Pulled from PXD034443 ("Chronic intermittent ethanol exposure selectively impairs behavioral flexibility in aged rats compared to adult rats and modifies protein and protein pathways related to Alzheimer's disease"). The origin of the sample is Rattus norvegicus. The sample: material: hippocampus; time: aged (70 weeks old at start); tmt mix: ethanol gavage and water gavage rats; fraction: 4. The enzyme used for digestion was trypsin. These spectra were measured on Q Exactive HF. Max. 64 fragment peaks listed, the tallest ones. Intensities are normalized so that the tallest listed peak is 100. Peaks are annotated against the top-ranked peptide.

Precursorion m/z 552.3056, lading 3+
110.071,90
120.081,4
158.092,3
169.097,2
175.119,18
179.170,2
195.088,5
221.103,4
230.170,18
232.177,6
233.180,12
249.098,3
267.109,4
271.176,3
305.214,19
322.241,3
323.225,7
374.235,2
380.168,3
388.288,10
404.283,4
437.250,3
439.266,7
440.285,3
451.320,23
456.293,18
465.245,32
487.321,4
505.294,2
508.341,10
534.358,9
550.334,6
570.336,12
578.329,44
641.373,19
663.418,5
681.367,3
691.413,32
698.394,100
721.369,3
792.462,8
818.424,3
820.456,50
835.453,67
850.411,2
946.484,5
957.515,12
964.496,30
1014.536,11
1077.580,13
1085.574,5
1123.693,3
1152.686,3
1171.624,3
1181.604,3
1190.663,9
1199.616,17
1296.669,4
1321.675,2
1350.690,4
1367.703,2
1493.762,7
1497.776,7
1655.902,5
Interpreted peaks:
ion	m/z
y(1)	175.119
y(4)	456.293
y(5)	570.336
y(6)	641.373
y(7)	698.394
y(8)	835.453
y(9)	964.496
y(10)	1077.580
y(11)	1190.663
b(1)	465.245
b(2)	578.329
b(3)	691.413
b(4)	820.456
b(5)	957.515
b(6)	1014.536
b(7)	1085.574
b(8)	1199.616
b(9)	1296.669
b(10)	1367.703
y(1)-NH3	158.092
y(2)-NH3	271.176
y(4)-NH3	439.266
y(7)-NH3	681.367
y(8)-NH3	818.424
y(9)-H2O	946.484
b(8)-H2O	1181.604
b(10)-NH3	1350.690
a(1)	437.250
a(2)	550.334
a(3)	663.418
a(4)	792.462
a(8)	1171.624
int. PA	169.097
int. HG	195.088
int. EH-H2O	249.098
int. EH	267.109
int. HGAN	380.168
H immonium	110.071
tag ion	305.214
Match: [TMTpro]-C[Carbamidomethyl]LLEHGANPALR [99%]
Chemical formula: C65[13C]7H120N20[15N]2O20S
Theoretical neutral mass: 1653.8945 Da
Precursor mass error: +0.3 ppm
Share of listed intensity explained: 81%
Backbone bonds with an ion: 11 of 11
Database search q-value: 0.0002
From protein: Similar to CLIP-170-related protein (Predicted) (Clip3, A6J9W1)